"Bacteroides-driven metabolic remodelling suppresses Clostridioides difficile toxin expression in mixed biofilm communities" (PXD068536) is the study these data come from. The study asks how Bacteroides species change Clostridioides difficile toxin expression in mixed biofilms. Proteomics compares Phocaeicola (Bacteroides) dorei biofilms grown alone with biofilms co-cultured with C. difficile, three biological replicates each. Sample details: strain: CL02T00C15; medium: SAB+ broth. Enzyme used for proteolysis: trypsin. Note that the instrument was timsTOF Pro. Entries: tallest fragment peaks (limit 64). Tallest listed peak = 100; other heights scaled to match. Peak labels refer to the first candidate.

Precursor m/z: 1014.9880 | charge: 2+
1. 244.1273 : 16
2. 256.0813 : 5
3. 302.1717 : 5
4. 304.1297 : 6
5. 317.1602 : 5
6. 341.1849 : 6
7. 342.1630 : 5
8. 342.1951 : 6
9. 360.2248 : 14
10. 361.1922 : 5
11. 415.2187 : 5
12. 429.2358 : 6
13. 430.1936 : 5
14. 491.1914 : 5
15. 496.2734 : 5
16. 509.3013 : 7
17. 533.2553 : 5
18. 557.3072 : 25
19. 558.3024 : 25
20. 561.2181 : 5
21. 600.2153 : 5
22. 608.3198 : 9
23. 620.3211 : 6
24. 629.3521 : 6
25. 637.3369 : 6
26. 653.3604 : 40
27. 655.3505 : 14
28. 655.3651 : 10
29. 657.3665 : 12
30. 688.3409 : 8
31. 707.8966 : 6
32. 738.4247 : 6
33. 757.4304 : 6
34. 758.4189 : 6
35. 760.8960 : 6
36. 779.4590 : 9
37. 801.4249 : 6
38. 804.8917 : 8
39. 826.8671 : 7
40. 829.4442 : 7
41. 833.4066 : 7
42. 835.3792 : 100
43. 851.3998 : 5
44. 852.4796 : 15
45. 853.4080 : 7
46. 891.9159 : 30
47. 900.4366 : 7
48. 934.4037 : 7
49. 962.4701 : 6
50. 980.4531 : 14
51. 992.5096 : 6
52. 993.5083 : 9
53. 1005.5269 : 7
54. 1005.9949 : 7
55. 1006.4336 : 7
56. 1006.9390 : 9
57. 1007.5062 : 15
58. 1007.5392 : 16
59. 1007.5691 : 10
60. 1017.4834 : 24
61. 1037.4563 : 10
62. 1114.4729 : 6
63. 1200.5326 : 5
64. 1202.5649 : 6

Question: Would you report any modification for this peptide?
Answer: The answer is no.

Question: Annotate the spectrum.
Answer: y5 at 557.3072, y6 at 688.3409, y7 at 851.3998, y8 at 980.4531, y9 at 1037.4563, y10 at 1200.5326, y15^2+ at 835.3792, y16^2+ at 891.9159, b3 at 360.2248, b7 at 758.4189, b8 at 829.4442, b9 at 992.5096, y7-18 at 833.4066, y15-17^2+ at 826.8671, precursor-18^2+ at 1005.9949

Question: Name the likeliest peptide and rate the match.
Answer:
- FVIPTAEAYGEYMPEGVR [0.99]